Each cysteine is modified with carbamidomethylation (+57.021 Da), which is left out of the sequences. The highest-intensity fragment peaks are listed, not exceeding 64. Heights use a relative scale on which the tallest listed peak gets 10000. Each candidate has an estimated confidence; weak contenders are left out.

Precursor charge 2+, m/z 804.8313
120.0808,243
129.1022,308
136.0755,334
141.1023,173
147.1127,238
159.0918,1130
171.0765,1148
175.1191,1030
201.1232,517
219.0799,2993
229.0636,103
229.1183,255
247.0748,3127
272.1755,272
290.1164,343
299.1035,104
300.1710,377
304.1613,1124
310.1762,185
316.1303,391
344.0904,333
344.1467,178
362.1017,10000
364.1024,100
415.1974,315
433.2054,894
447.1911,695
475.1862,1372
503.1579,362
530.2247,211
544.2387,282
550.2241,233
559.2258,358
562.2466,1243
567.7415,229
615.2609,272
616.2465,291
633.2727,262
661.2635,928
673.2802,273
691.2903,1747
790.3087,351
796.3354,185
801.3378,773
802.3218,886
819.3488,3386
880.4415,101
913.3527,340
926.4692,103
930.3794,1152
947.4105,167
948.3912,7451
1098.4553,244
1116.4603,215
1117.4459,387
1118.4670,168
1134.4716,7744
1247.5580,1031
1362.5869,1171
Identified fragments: {"y1": 175.12, "y2": 304.16, "y3": 433.21, "y4": 562.25, "y5": 691.29, "y6": 819.35, "y7": 948.39, "y8": 1134.47, "y8++": 567.74, "y9": 1247.56, "y10": 1362.59, "b2": 247.07, "b3": 362.10, "b4": 475.19, "b5": 661.26, "b6": 790.31, "y3-H2O": 415.20, "y4-H2O": 544.24, "y5-H2O": 673.28, "y6-H2O": 801.34, "y6-NH3": 802.32, "y7-H2O": 930.38, "y8-H2O": 1116.46, "y8-NH3": 1117.45, "y8-NH3++": 559.23, "b2-H2O": 229.06, "b3-H2O": 344.09, "a2": 219.08, "a4": 447.19, "a5": 633.27, "internal DL-CO": 201.12, "internal DL": 229.12, "internal LW-CO": 272.18, "internal LW": 300.17, "internal WE": 316.13, "W immonium": 159.09}
Plausible peptides: {"DMDLWEQQ(deam)EEER": 0.98}
Modified residues: deamidation on Q8; Chemical formula: C66H97N17O28S; Theoretical neutral mass: 1607.6410 Da; Species: Homo sapiens; Residues the ladder does not order: D1-M2

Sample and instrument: The specimen is from Homo sapiens. The digestion used trypsin. Fragmentation by HCD.